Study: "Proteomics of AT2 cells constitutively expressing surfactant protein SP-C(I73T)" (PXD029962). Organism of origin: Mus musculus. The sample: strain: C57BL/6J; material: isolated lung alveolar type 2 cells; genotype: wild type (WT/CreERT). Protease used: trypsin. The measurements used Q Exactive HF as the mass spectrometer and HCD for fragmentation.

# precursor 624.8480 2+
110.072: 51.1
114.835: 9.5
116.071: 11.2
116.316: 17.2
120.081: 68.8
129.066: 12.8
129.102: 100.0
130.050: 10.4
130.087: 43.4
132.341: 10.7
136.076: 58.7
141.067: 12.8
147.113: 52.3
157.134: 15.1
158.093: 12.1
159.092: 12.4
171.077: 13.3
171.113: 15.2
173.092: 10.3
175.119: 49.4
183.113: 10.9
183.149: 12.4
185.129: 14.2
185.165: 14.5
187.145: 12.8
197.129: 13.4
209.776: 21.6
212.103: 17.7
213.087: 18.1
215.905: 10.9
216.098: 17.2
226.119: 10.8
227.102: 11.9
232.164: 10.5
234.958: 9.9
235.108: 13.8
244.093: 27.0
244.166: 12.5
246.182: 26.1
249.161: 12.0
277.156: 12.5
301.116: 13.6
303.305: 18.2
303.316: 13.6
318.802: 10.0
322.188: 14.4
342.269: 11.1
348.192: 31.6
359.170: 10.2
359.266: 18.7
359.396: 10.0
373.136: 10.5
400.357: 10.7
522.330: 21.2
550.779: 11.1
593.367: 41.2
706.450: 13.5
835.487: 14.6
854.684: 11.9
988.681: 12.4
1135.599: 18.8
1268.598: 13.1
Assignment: IGNEEIAYLVK [very strong, 99%]
Modified residues: none | Monoisotopic mass: 1247.6762 Da | Precursor error: +4.2 ppm | Intensity explained: 39% | Protein match: Replication factor C subunit 4 (Rfc4, Q99J62)
Peaks accounted for:
110.072: 51.1 <unknown>
114.835: 9.5 <unknown>
116.071: 11.2 <unknown>
116.316: 17.2 <unknown>
120.081: 68.8 <unknown>
129.066: 12.8 <unknown>
129.102: 100.0 <y1-H2O>
130.050: 10.4 <unknown>
130.087: 43.4 <y1-NH3>
132.341: 10.7 <unknown>
136.076: 58.7 <imm. Y>
141.067: 12.8 <unknown>
147.113: 52.3 <y1>
157.134: 15.1 <unknown>
158.093: 12.1 <unknown>
159.092: 12.4 <unknown>
171.077: 13.3 <unknown>
171.113: 15.2 <b2>
173.092: 10.3 <unknown>
175.119: 49.4 <unknown>
183.113: 10.9 <unknown>
183.149: 12.4 <unknown>
185.129: 14.2 <unknown>
185.165: 14.5 <unknown>
187.145: 12.8 <unknown>
197.129: 13.4 <unknown>
209.776: 21.6 <unknown>
212.103: 17.7 <unknown>
213.087: 18.1 <unknown>
215.905: 10.9 <unknown>
216.098: 17.2 <unknown>
226.119: 10.8 <unknown>
227.102: 11.9 <unknown>
232.164: 10.5 <unknown>
234.958: 9.9 <unknown>
235.108: 13.8 <unknown>
244.093: 27.0 <unknown>
244.166: 12.5 <unknown>
246.182: 26.1 <y2>
249.161: 12.0 <unknown>
277.156: 12.5 <unknown>
301.116: 13.6 <internal-GNE>
303.305: 18.2 <unknown>
303.316: 13.6 <unknown>
318.802: 10.0 <unknown>
322.188: 14.4 <unknown>
342.269: 11.1 <unknown>
348.192: 31.6 <internal-IAY>
359.170: 10.2 <unknown>
359.266: 18.7 <y3>
359.396: 10.0 <unknown>
373.136: 10.5 <internal-NEE>
400.357: 10.7 <unknown>
522.330: 21.2 <y4>
550.779: 11.1 <unknown>
593.367: 41.2 <y5>
706.450: 13.5 <y6>
835.487: 14.6 <y7>
854.684: 11.9 <unknown>
988.681: 12.4 <unknown>
1135.599: 18.8 <y10>
1268.598: 13.1 <unknown>